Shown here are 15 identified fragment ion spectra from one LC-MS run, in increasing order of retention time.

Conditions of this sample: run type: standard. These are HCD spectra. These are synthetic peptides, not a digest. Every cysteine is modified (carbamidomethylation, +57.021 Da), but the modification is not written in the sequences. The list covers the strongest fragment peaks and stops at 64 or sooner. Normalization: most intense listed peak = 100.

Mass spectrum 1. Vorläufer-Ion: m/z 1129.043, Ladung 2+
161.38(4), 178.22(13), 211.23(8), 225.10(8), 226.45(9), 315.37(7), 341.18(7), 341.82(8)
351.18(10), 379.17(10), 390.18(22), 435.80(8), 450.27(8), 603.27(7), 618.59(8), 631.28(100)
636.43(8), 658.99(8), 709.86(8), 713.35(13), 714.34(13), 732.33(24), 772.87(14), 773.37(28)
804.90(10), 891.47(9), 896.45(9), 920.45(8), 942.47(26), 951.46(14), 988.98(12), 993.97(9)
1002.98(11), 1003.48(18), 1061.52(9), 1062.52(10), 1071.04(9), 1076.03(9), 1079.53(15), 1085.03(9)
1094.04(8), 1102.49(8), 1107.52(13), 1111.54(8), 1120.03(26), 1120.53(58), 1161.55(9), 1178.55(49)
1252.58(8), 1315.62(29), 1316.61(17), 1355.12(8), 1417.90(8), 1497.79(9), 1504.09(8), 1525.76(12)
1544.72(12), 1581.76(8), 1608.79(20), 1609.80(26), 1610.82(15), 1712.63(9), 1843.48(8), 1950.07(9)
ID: LQDQLDHRGDHPLTPGSHYA
ID confidence: good
Peak annotations:
- 379.17: int PGSH
- 390.18: y3
- 631.28: y6
- 713.35: b6
- 732.33: y7
- 772.87: y14²⁺
- 804.90: b14-H2O²⁺
- 942.47: y9
- 993.97: b18-H2O²⁺
- 1002.98: b18²⁺
- 1003.48: b18²⁺ iso1
- 1061.52: y10-H2O
- 1062.52: y10-H2O iso1
- 1079.53: y10
- 1120.03: precursor-H2O²⁺
- 1120.53: precursor-NH3²⁺
- 1161.55: b10-NH3
- 1178.55: b10
- 1315.62: b11
- 1525.76: b13
- 1544.72: y14
- 1608.79: b14-H2O
- 1609.80: b14-NH3

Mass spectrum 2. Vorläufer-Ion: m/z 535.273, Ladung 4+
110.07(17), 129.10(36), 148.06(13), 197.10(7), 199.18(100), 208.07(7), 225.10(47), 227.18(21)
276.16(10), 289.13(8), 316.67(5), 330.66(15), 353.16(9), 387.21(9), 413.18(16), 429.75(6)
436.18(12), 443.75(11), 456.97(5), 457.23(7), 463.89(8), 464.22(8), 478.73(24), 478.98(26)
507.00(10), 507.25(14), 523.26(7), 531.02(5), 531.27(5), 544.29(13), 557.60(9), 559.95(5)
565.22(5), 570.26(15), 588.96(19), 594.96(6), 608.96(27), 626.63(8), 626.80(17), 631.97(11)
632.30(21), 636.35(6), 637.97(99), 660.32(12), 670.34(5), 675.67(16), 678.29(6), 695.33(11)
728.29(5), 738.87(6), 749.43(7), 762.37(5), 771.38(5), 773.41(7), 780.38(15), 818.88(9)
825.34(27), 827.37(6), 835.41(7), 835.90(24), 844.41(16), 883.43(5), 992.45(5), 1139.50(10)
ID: LISHQGIHIGEKPYECKE
ID confidence: firm
Peak annotations:
- 110.07: immonium H
- 148.06: y1
- 197.10: int SH-CO
- 199.18: a2
- 225.10: int SH
- 227.18: b2
- 276.16: y2
- 289.13: int CK
- 353.16: int SHQ
- 413.18: y6²⁺
- 436.18: y3
- 443.75: b8²⁺
- 456.97: y15⁴⁺
- 457.23: y15⁴⁺ iso1
- 463.89: y11³⁺
- 464.22: y11³⁺ iso1
- 478.73: y16⁴⁺
- 478.98: y16⁴⁺ iso1
- 507.00: y17⁴⁺
- 507.25: y17⁴⁺ iso1
- 531.02: precursor-NH3⁴⁺
- 531.27: precursor-NH3⁴⁺ iso1
- 565.22: y4
- 570.26: y9²⁺
- 608.96: y15³⁺
- 626.80: y10²⁺
- 636.35: b6
- 637.97: y16³⁺
- 675.67: y17³⁺
- 678.29: int PYECK
- 695.33: y11²⁺
- 728.29: y5
- 749.43: b7
- 771.38: y13-H2O²⁺
- 780.38: y13²⁺
- 825.34: y6
- 835.41: y14-H2O²⁺
- 835.90: y14-NH3²⁺
- 844.41: y14²⁺
- 1139.50: y9

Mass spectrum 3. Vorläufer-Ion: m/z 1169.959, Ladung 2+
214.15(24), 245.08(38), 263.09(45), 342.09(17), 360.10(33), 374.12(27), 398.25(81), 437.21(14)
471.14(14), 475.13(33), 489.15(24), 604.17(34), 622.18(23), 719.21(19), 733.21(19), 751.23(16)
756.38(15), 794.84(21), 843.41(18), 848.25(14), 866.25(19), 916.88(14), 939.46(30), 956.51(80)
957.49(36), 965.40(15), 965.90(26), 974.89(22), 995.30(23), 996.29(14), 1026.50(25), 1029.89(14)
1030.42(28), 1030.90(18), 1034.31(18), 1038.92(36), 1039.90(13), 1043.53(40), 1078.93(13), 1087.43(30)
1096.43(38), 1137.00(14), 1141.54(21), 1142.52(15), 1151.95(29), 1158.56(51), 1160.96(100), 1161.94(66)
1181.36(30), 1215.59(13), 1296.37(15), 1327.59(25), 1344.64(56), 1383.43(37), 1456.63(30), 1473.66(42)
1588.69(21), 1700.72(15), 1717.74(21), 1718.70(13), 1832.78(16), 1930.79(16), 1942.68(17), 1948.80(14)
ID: QIRPCTSLSDGEEDEDDEDE
ID confidence: firm
Peak annotations:
- 214.15: a2
- 245.08: y2-H2O
- 263.09: y2
- 342.09: int DED-H2O
- 360.10: int DED
- 374.12: y3-H2O
- 398.25: b3
- 475.13: int DEDD
- 489.15: y4-H2O
- 604.17: y5-H2O
- 622.18: y5
- 733.21: y6-H2O
- 751.23: y6
- 756.38: b6
- 794.84: b14²⁺
- 843.41: b7
- 848.25: y7-H2O
- 866.25: y7
- 916.88: b16²⁺
- 939.46: b8-NH3
- 956.51: b8
- 965.40: b17-H2O²⁺
- 965.90: b17-NH3²⁺
- 995.30: y8
- 1026.50: b9-NH3
- 1030.42: b18-NH3²⁺
- 1038.92: b18²⁺
- 1043.53: b9
- 1087.43: b19-H2O²⁺
- 1096.43: b19²⁺
- 1141.54: b10-NH3
- 1158.56: b10
- 1160.96: precursor-H2O²⁺
- 1181.36: y10
- 1215.59: b11
- 1296.37: y11
- 1327.59: b12-NH3
- 1344.64: b12
- 1383.43: y12
- 1456.63: b13-NH3
- 1473.66: b13
- 1588.69: b14
- 1700.72: b15-NH3
- 1717.74: b15
- 1832.78: b16
- 1930.79: b17-NH3

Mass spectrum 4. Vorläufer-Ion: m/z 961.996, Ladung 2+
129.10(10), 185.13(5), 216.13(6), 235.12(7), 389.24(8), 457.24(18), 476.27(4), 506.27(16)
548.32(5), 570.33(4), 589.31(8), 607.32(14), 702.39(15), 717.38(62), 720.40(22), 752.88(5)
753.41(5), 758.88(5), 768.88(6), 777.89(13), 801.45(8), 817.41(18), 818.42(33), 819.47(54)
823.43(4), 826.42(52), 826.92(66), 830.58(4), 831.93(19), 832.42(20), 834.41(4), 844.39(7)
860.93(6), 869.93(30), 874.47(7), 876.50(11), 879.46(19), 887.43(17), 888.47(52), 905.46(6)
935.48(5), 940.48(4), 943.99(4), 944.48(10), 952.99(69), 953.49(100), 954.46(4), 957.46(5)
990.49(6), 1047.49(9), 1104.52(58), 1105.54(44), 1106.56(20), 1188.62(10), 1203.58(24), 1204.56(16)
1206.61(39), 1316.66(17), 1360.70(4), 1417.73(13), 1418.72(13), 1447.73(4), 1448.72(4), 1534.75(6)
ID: LASPHTLVGGGDTPGSSKLE
ID confidence: firm
Peak annotations:
- 185.13: b2
- 216.13: int SK
- 235.12: int PH
- 389.24: y3
- 457.24: int PGSSK
- 476.27: y4
- 506.27: b5
- 548.32: int PHTLV
- 589.31: b6-H2O
- 607.32: b6
- 702.39: b7-H2O
- 717.38: y7
- 720.40: b7
- 758.88: b17-H2O²⁺
- 768.88: y16-H2O²⁺
- 777.89: y16²⁺
- 801.45: b8-H2O
- 817.41: y17-H2O²⁺
- 818.42: y8
- 819.47: b8
- 826.42: y17²⁺
- 826.92: y17²⁺ iso1
- 831.93: b18²⁺
- 860.93: y18-H2O²⁺
- 869.93: y18²⁺
- 876.50: b9
- 879.46: b19-H2O²⁺
- 888.47: b19²⁺
- 905.46: y19²⁺
- 952.99: precursor-H2O²⁺
- 953.49: precursor-NH3²⁺
- 990.49: y10
- 1047.49: y11
- 1104.52: y12
- 1188.62: b13-H2O
- 1203.58: y13
- 1206.61: b13
- 1316.66: y14
- 1360.70: b15
- 1417.73: y15
- 1418.72: y15 iso1
- 1447.73: b16
- 1448.72: b16 iso1
- 1534.75: b17

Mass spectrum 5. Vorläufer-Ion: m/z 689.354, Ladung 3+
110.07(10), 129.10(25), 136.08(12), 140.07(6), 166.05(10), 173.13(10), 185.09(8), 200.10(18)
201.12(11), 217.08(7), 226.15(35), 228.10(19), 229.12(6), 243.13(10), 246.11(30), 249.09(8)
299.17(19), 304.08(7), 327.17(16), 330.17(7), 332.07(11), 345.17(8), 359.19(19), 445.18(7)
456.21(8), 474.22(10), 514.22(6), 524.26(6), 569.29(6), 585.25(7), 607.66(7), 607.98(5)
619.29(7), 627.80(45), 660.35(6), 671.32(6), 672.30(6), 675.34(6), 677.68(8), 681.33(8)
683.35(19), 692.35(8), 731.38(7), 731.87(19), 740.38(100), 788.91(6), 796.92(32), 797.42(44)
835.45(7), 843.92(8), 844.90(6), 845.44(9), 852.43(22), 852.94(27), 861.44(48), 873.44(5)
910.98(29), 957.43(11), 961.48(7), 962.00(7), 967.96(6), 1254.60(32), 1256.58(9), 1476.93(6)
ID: SGTVELPKPSLCHRNSNGL
ID confidence: good
Peak annotations:
- 110.07: immonium H
- 173.13: int TV-CO
- 185.09: int PS
- 201.12: int TV
- 226.15: int PK
- 228.10: b3-H2O
- 229.12: int VE
- 243.13: int EL
- 246.11: b3
- 327.17: b4-H2O
- 330.17: int TVE
- 345.17: b4
- 456.21: b5-H2O
- 474.22: b5
- 569.29: b6-H2O
- 619.29: y11-NH3²⁺
- 627.80: y11²⁺
- 660.35: y6
- 683.35: precursor-H2O³⁺
- 731.38: y13-H2O²⁺
- 731.87: y13-NH3²⁺
- 740.38: y13²⁺
- 796.92: y14²⁺
- 797.42: y14²⁺ iso1
- 852.43: y15-H2O²⁺
- 852.94: y15-NH3²⁺
- 861.44: y15²⁺
- 873.44: b16-H2O²⁺
- 910.98: y16²⁺
- 957.43: y8
- 1254.60: y11

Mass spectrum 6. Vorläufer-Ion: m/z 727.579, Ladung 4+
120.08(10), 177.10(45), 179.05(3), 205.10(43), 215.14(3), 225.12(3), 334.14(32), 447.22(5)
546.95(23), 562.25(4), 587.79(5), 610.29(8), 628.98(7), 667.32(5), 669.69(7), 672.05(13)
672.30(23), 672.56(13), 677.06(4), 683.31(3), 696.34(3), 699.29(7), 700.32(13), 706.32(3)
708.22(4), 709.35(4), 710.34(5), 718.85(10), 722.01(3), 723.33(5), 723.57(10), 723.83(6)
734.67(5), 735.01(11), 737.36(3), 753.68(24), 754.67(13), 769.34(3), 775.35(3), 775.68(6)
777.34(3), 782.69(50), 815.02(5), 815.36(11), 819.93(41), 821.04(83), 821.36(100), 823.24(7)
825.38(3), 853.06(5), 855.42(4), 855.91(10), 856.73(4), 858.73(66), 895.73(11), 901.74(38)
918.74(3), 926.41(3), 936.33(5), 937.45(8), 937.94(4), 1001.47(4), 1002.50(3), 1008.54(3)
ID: GFELDSGSDDMDPGRPRPPRDPDELH
ID confidence: good
Peak annotations:
- 120.08: immonium F
- 177.10: a2
- 205.10: b2
- 334.14: b3
- 447.22: b4
- 546.95: y14³⁺
- 562.25: b5
- 610.29: y5
- 628.98: y16³⁺
- 667.32: y17³⁺
- 723.33: precursor-NH3⁴⁺
- 723.57: precursor-NH3⁴⁺ iso1
- 723.83: precursor-NH3⁴⁺ iso2
- 734.67: y19³⁺
- 735.01: y19³⁺ iso1
- 753.68: y20³⁺
- 782.69: y21³⁺
- 819.93: y14²⁺
- 821.04: y22³⁺
- 858.73: y23³⁺
- 901.74: y24³⁺

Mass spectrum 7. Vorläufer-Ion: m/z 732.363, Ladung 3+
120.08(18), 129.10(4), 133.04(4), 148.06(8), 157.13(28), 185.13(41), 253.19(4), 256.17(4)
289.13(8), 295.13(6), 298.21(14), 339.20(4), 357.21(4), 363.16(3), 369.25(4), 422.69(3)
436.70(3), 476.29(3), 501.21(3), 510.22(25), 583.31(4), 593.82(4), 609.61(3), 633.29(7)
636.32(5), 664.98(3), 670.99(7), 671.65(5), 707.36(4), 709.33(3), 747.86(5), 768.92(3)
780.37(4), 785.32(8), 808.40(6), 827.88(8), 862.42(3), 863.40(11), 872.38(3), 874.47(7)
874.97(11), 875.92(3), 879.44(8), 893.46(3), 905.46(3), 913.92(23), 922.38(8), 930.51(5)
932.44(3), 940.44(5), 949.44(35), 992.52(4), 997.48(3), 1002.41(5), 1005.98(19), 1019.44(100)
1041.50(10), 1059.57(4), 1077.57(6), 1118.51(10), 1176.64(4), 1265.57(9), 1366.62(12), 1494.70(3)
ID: LAIATACKTFVPHRSSCFE
ID confidence: firm
Peak annotations:
- 120.08: immonium F
- 133.04: immonium C(cam)
- 148.06: y1
- 157.13: a2
- 185.13: b2
- 256.17: int AIA
- 289.13: int CK
- 295.13: y2
- 298.21: b3
- 357.21: int AIAT
- 369.25: b4
- 476.29: int KTFV
- 501.21: y8-H2O²⁺
- 510.22: y8²⁺
- 633.29: y10²⁺
- 670.99: y17³⁺
- 747.86: y12²⁺
- 785.32: y6
- 827.88: y13²⁺
- 863.40: y14²⁺
- 913.92: y15²⁺
- 922.38: y7
- 930.51: b9
- 940.44: y16-H2O²⁺
- 949.44: y16²⁺
- 997.48: y17-NH3²⁺
- 1002.41: y8-NH3
- 1005.98: y17²⁺
- 1019.44: y8
- 1041.50: y18²⁺
- 1059.57: b10-H2O
- 1077.57: b10
- 1118.51: y9
- 1176.64: b11
- 1265.57: y10
- 1366.62: y11

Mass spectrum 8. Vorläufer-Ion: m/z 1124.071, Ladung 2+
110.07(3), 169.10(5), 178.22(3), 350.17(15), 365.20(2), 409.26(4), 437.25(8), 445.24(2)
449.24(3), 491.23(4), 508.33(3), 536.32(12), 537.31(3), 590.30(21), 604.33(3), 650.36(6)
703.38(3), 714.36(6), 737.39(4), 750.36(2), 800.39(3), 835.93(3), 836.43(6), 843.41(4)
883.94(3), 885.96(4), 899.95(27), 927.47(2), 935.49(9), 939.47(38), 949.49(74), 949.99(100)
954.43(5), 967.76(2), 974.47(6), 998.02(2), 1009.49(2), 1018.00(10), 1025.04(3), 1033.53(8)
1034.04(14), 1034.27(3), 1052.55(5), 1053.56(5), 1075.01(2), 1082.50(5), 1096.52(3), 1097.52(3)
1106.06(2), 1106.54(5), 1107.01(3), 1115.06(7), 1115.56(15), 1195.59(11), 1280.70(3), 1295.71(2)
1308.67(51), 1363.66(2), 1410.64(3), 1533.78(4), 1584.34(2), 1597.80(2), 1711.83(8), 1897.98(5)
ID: VLSHVNSGCQLLPQHQVPAY
ID confidence: firm
Peak annotations:
- 110.07: immonium H
- 169.10: int PA
- 350.17: y3
- 365.20: int HQV
- 409.26: a4
- 437.25: b4
- 449.24: y4
- 491.23: int PQHQ
- 508.33: a5
- 536.32: b5
- 590.30: int PQHQV
- 650.36: b6
- 714.36: y6
- 737.39: b7
- 835.93: b15²⁺
- 899.95: b16²⁺
- 939.47: y8
- 949.49: b17²⁺
- 949.99: b17²⁺ iso1
- 954.43: b9
- 974.47: y17²⁺
- 998.02: b18²⁺
- 1009.49: y18-NH3²⁺
- 1018.00: y18²⁺
- 1025.04: b19-NH3²⁺
- 1033.53: b19²⁺
- 1052.55: y9
- 1053.56: y9 iso1
- 1082.50: b10
- 1115.06: precursor-H2O²⁺
- 1115.56: precursor-NH3²⁺
- 1195.59: b11
- 1308.67: b12
- 1533.78: b14
- 1597.80: y14
- 1711.83: y15
- 1897.98: b17

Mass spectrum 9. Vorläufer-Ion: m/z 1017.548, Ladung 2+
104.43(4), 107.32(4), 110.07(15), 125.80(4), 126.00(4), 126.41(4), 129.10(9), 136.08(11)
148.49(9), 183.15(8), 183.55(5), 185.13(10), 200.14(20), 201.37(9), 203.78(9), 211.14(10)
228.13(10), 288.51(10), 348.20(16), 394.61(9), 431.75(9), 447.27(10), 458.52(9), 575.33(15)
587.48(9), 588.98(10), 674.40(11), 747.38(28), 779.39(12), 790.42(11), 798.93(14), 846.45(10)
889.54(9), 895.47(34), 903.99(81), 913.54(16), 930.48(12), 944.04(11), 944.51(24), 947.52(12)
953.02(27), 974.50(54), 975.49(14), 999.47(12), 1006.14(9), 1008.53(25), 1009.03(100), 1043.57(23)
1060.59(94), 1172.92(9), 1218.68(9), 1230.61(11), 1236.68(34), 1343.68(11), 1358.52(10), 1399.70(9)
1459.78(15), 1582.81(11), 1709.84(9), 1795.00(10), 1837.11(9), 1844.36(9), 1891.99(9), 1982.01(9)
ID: NIPLHVNADLPSFGRVRE
ID confidence: good
Peak annotations:
- 110.07: immonium H
- 200.14: a2
- 211.14: int IP
- 228.13: b2
- 348.20: int PLH
- 575.33: b5
- 674.40: b6
- 790.42: y14-NH3²⁺
- 798.93: y14²⁺
- 846.45: y15-H2O²⁺
- 895.47: y16-NH3²⁺
- 903.99: y16²⁺
- 930.48: y8-NH3
- 947.52: y8
- 974.50: b9
- 1008.53: precursor-H2O²⁺
- 1009.03: precursor-NH3²⁺
- 1043.57: y9-NH3
- 1060.59: y9
- 1343.68: y12-NH3
- 1459.78: y13

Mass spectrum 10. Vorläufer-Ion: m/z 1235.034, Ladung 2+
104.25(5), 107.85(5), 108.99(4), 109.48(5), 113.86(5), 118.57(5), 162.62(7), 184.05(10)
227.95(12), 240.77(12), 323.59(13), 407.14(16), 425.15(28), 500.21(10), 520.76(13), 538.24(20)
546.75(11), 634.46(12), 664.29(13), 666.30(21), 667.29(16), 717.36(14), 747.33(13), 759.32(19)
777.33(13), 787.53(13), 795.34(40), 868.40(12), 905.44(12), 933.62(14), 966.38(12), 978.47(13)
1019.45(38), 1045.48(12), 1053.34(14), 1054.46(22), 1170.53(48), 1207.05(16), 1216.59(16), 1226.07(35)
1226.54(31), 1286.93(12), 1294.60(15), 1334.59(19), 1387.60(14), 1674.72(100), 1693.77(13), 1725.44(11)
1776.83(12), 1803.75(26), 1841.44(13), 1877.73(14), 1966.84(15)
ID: YTCIQEPNESDLPYHEMETL
ID confidence: good
Peak annotations:
- 407.14: b3-H2O
- 425.15: b3
- 538.24: b4
- 666.30: b5
- 759.32: y6
- 777.33: b6-H2O
- 795.34: b6
- 1019.45: y8
- 1226.54: precursor-NH3²⁺
- 1334.59: y11
- 1674.72: y14
- 1803.75: y15

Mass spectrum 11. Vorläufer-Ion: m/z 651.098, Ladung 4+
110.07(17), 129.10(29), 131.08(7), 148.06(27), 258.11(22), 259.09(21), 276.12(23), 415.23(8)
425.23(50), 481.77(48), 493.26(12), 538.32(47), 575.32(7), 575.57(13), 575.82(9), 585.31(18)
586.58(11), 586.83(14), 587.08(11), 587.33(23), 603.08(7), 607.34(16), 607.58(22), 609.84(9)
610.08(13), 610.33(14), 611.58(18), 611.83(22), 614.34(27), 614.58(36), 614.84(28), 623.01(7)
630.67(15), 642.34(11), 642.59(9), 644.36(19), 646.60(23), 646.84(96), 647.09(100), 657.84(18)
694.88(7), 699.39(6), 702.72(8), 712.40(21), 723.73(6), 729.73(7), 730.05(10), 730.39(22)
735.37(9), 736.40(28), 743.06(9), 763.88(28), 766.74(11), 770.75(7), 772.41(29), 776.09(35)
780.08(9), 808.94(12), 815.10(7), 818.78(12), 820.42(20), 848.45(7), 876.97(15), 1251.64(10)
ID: SAKGAPSIHLLPDTLDHLKTMVQE
ID confidence: firm
Peak annotations:
- 110.07: immonium H
- 131.08: a2
- 148.06: y1
- 258.11: y2-H2O
- 259.09: y2-NH3
- 276.12: y2
- 415.23: b5
- 425.23: b9²⁺
- 481.77: b10²⁺
- 493.26: y8²⁺
- 538.32: b11²⁺
- 585.31: b17³⁺
- 611.58: y22⁴⁺
- 611.83: y22⁴⁺ iso1
- 623.01: b18³⁺
- 630.67: y16³⁺
- 644.36: b13²⁺
- 646.60: precursor-H2O⁴⁺
- 646.84: precursor-NH3⁴⁺
- 647.09: precursor-NH3⁴⁺ iso1
- 657.84: y11²⁺
- 694.88: b14²⁺
- 699.39: b20³⁺
- 712.40: b8
- 735.37: y6
- 743.06: b21³⁺
- 763.88: y13²⁺
- 772.41: y21³⁺
- 776.09: b22³⁺
- 808.94: b16²⁺
- 815.10: y22³⁺
- 818.78: b23³⁺
- 820.42: y14²⁺
- 848.45: y7
- 876.97: y15²⁺

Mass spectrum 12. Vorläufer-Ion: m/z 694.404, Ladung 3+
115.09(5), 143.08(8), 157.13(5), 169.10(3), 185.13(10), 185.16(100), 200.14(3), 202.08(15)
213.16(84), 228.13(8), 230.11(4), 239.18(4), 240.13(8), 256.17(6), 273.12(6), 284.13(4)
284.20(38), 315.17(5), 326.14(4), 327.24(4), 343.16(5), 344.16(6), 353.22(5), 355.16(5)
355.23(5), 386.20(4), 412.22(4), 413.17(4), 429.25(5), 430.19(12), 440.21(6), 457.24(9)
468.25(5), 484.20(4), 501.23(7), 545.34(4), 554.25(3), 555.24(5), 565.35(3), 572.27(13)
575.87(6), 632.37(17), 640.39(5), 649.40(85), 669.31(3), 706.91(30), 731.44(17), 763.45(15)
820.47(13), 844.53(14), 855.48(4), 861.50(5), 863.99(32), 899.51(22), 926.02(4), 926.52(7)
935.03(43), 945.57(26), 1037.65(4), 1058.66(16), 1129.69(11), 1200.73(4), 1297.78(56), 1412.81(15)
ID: VLAASNLDPAALTLVSRKLE
ID confidence: firm
Peak annotations:
- 115.09: int AA-CO
- 143.08: int AA
- 157.13: int LA-CO
- 169.10: int PA
- 185.13: int LA
- 185.16: a2
- 200.14: int NL-CO
- 202.08: int SN
- 213.16: b2
- 228.13: int NL
- 230.11: int AAS
- 240.13: int PAA
- 256.17: int LAA
- 273.12: int ASN
- 284.13: int DPA
- 284.20: b3
- 315.17: int SNL
- 327.24: a4
- 343.16: int NLD
- 344.16: int AASN
- 353.22: int PAAL
- 355.16: int DPAA
- 355.23: b4
- 386.20: int ASNL
- 430.19: int SNLD
- 440.21: int NLDP
- 545.34: y4
- 565.35: y10²⁺
- 632.37: y5
- 640.39: y12-H2O²⁺
- 649.40: y12²⁺
- 706.91: y13²⁺
- 731.44: y6
- 763.45: y14²⁺
- 820.47: y15²⁺
- 844.53: y7
- 855.48: y16-NH3²⁺
- 863.99: y16²⁺
- 899.51: y17²⁺
- 926.02: y18-H2O²⁺
- 926.52: y18-NH3²⁺
- 935.03: y18²⁺
- 945.57: y8
- 1058.66: y9
- 1129.69: y10
- 1200.73: y11
- 1297.78: y12
- 1412.81: y13

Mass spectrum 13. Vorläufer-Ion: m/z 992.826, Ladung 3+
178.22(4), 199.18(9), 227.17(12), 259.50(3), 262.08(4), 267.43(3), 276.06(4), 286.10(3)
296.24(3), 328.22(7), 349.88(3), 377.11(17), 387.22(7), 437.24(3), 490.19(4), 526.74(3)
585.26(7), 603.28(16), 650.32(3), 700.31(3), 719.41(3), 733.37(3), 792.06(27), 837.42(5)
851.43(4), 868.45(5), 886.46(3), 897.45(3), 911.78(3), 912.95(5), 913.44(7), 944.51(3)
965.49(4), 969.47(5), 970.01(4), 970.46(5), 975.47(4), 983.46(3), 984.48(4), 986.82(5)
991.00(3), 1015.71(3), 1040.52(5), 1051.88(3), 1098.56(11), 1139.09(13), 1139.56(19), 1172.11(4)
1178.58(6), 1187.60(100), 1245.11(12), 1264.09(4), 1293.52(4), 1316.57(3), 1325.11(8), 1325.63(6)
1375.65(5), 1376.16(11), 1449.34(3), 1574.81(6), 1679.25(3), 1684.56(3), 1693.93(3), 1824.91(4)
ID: LLTCDPPLELPSFYMTPSHRQVVFE
ID confidence: good
Peak annotations:
- 199.18: a2
- 227.17: b2
- 262.08: int TC
- 276.06: int CD
- 328.22: b3
- 377.11: int TCD
- 437.24: int PPLE
- 585.26: b5-H2O
- 603.28: b5
- 897.45: y7-NH3
- 912.95: y15²⁺
- 969.47: y16²⁺
- 984.48: y8-NH3
- 986.82: precursor-H2O³⁺
- 1098.56: y9
- 1139.09: y19²⁺
- 1178.58: b20²⁺
- 1187.60: y20²⁺
- 1245.11: y21²⁺
- 1325.11: y22²⁺
- 1375.65: y23²⁺
- 1376.16: y23²⁺ iso1

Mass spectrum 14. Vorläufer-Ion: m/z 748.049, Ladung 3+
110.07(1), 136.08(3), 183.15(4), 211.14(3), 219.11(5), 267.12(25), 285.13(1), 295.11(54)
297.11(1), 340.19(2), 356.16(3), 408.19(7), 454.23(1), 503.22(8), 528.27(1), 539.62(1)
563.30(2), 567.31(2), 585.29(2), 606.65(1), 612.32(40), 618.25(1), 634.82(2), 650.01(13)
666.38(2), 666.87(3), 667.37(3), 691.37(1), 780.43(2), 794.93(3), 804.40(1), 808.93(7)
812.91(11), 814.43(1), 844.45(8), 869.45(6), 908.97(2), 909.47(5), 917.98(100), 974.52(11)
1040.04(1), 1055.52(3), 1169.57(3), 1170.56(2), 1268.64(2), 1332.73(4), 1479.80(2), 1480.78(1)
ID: YMIPIENLVNPRALDFHAE
ID confidence: firm
Peak annotations:
- 110.07: immonium H
- 136.08: immonium Y
- 183.15: int IP-CO
- 211.14: int IP
- 267.12: a2
- 285.13: int FH
- 295.11: b2
- 340.19: int PIE
- 356.16: y3
- 408.19: b3
- 454.23: int PIEN
- 503.22: y4
- 528.27: y9²⁺
- 567.31: int PIENL
- 585.29: y10²⁺
- 612.32: y16³⁺
- 618.25: y5
- 634.82: y11²⁺
- 650.01: y17³⁺
- 666.38: int PIENLV
- 691.37: y12²⁺
- 804.40: y14-NH3²⁺
- 812.91: y14²⁺
- 869.45: y15²⁺
- 908.97: y16-H2O²⁺
- 909.47: y16-NH3²⁺
- 917.98: y16²⁺
- 1040.04: y18²⁺
- 1055.52: y9
- 1169.57: y10
- 1268.64: y11

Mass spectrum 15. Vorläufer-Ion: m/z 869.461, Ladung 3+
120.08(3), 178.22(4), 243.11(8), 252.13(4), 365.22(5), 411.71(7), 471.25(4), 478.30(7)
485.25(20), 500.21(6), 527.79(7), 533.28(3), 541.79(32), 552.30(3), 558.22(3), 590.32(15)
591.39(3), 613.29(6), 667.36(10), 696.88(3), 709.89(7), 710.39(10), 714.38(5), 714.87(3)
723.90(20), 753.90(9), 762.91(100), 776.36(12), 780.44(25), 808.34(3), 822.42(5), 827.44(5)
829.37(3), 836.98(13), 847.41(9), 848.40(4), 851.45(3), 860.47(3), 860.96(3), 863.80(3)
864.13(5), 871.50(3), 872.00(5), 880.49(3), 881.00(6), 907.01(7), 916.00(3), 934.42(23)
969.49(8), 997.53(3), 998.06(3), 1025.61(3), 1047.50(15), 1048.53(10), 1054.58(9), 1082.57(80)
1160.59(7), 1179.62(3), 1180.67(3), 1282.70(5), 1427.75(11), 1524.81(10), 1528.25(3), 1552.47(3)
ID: VSNRHLDFLPPGLLLSAYLEQHS
ID confidence: firm
Peak annotations:
- 120.08: immonium F
- 243.11: y2
- 252.13: int PPG
- 365.22: int LPPG
- 411.71: b7²⁺
- 478.30: int PPGLL
- 485.25: b8²⁺
- 500.21: y4
- 533.28: b9-NH3²⁺
- 541.79: b9²⁺
- 590.32: b10²⁺
- 613.29: y5
- 667.36: b12²⁺
- 714.38: y13²⁺
- 723.90: b13²⁺
- 753.90: y14-H2O²⁺
- 762.91: y14²⁺
- 776.36: y6
- 780.44: b14²⁺
- 822.42: b7
- 829.37: y7-H2O
- 836.98: b15²⁺
- 871.50: b16-H2O²⁺
- 872.00: b16-H2O²⁺ iso1
- 880.49: b16²⁺
- 881.00: b16²⁺ iso1
- 907.01: b17-H2O²⁺
- 934.42: y8
- 969.49: b8
- 1047.50: y9
- 1054.58: a9
- 1082.57: b9
- 1160.59: y10
- 1179.62: b10
- 1427.75: y13
- 1524.81: y14